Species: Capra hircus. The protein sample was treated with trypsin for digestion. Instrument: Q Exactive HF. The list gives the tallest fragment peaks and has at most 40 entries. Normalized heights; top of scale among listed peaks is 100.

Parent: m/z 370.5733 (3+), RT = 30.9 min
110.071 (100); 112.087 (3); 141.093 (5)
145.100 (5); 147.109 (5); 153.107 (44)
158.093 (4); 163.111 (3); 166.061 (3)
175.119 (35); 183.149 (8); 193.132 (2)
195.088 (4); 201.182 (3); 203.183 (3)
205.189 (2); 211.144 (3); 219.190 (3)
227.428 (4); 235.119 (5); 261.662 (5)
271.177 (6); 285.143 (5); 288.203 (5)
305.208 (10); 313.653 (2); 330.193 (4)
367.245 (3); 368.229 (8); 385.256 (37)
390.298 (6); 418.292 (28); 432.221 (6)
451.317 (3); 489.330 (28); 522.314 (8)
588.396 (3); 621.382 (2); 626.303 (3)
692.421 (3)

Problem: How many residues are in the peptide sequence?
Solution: 7 amino acid residues.

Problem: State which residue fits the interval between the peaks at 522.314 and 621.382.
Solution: Spacing 99.068 -> valine (V), residue mass 99.068.

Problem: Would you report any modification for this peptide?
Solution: Affirmative: an iTRAQ 8-plex tag on the N-terminus.

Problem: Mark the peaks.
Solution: y1 at 175.119, y2 at 288.203, y3 at 385.256, y3++ at 193.132, y4 at 522.314, y4++ at 261.662, y5 at 621.382, y6 at 692.421, b1 at 418.292, b2 at 489.330, b3 at 588.396, y1-NH3 at 158.093, y2-NH3 at 271.177, y3-H2O at 367.245, y3-NH3 at 368.229, a1 at 390.298, internal PL-CO at 183.149, internal PL at 211.144, internal HP at 235.119, immonium H at 110.071, immonium R-NH3 at 112.087

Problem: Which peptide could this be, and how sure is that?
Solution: (+304.21)-IAVHPLR
How sure: secure, 99%
Next best: none in contention

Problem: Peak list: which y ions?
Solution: y1, y2, y3, y4, y5 and y6.